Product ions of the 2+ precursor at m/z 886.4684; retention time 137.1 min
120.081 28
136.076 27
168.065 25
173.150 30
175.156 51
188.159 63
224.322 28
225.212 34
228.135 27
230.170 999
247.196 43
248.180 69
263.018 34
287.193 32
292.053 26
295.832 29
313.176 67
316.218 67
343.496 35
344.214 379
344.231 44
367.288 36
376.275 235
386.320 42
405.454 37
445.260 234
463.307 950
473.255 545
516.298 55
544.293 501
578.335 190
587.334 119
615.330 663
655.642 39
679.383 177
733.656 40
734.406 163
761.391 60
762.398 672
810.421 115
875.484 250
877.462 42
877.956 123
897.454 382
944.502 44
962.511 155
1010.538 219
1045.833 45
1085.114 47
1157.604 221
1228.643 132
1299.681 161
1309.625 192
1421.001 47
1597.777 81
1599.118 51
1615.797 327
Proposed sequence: (tmt)-NEAAFLSMTDSK(tmt) [0.99]
Calculated monoisotopic mass: 1770.9228 Da
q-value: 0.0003
Source protein: Pulmonary surfactant-associated protein D (SFTPD, P35247)
Protein positions: 308-319
Precursor neutral mass: 1770.922 Da
Stretches of unproven order: none
Explained peaks: 120.081 immonium F | 230.170 whole tag | 316.218 a1+ | 344.214 b1+ | 376.275 y1+ | 445.260 a2+ | 463.307 y2+ | 473.255 b2+ | 516.298 a3+ | 544.293 b3+ | 578.335 y3+ | 587.334 a4+ | 615.330 b4+ | 679.383 y4+ | 734.406 a5+ | 762.398 b5+ | 810.421 y5+ | 875.484 b6+ | 877.462 parent-H2O++ | 877.956 parent-NH3++ | 897.454 y6+ | 944.502 b7-H2O+ | 962.511 b7+ | 1010.538 y7+ | 1157.604 y8+ | 1228.643 y9+ | 1299.681 y10+ | 1309.625 b10+

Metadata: The sample analysed here came from Homo sapiens. The digest was prepared with trypsin. Spectra were acquired by HCD fragmentation; the instrument was Q Exactive.